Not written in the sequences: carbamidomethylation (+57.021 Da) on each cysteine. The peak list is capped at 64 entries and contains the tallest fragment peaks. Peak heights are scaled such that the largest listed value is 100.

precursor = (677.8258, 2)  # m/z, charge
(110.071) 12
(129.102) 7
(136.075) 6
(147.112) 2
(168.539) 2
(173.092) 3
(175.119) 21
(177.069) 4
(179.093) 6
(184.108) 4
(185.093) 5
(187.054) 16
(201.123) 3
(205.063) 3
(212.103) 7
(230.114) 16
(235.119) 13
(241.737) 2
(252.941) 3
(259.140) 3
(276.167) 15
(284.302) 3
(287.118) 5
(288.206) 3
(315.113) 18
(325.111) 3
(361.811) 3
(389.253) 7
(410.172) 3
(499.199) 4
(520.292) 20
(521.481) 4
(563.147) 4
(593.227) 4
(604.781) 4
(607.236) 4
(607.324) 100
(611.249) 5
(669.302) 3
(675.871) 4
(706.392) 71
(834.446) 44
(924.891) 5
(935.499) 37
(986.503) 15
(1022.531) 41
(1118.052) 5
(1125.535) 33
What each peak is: y1+ 175.119, y2+ 276.167, y3+ 389.253, y4+ 520.292, y5+ 607.324, y6+ 706.392, y7+ 834.446, y8+ 935.499, y9+ 1022.531, b2+ 173.092, y2-NH3+ 259.140, b3-H2O+ 315.113, internal TQ-H2O 212.103, internal TQ 230.114
Proposed peptides:
#1 ATCSTQVSMLTR	99%
Error: -0.8 ppm | Matched intensity: 67% | Protein: Vasoactive intestinal polypeptide receptor 1 (VIPR1, P32241) | Position in protein: 428-439 | Protein's organism: Homo sapiens | Residues the ladder does not order: A1-T2

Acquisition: The sample was taken from Homo sapiens. Method used for fragmentation: HCD.